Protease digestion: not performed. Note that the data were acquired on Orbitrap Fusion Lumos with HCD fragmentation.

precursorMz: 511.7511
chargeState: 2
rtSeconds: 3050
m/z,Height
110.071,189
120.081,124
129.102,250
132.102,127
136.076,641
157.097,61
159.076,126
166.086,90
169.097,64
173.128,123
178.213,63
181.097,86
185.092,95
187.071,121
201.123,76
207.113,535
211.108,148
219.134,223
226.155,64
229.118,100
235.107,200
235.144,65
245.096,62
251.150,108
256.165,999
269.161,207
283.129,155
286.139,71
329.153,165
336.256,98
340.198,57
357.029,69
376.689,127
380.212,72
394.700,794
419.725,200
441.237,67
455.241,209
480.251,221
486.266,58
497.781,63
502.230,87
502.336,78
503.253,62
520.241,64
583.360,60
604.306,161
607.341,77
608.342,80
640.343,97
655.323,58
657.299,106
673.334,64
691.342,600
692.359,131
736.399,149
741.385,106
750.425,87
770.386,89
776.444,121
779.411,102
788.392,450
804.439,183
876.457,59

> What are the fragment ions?
imm H at 110.071, y1 at 132.102, imm Y at 136.076, int(PS-CO) at 157.097, int(AP) at 169.097, int(PS) at 185.092, a2 at 207.113, b2 at 235.107, y2-H2O at 251.150, y2 at 269.161, int(PST) at 286.139, y3 at 340.198, y7++ at 394.700, b5-H2O at 502.230, b5 at 520.241, y5 at 604.306, int(PSTYAH) at 657.299, y6-H2O at 673.334, y6 at 691.342, y7-H2O at 770.386, y7 at 788.392

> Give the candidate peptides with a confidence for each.
YAPSTYAHL
Probability correct: 99%